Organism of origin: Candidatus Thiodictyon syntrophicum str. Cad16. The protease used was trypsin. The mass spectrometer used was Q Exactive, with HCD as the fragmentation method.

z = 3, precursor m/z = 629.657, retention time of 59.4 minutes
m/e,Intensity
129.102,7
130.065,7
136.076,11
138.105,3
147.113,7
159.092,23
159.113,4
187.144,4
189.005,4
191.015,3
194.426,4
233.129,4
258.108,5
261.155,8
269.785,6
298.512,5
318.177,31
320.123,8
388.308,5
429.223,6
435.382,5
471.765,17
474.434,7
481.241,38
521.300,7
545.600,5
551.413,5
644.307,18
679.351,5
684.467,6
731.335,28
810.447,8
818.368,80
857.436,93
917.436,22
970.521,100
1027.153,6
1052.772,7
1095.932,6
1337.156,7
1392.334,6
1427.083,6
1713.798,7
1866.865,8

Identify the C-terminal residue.
Lysine [K].

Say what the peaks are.
y_1-H2O	129.102
immonium Y	136.076
y_1	147.113
a_2	187.144
y_3	261.155
y_4	318.177
b_7++	429.223
y_5	481.241
y_6	644.307
y_7	731.335
y_8	818.368
b_7	857.436
y_9	917.436
b_8	970.521

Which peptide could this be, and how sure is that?
ITLREEDLVSSYYGGGK
Reliability: very strong, 99%

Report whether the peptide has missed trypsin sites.
1, on the C-terminal side of R4.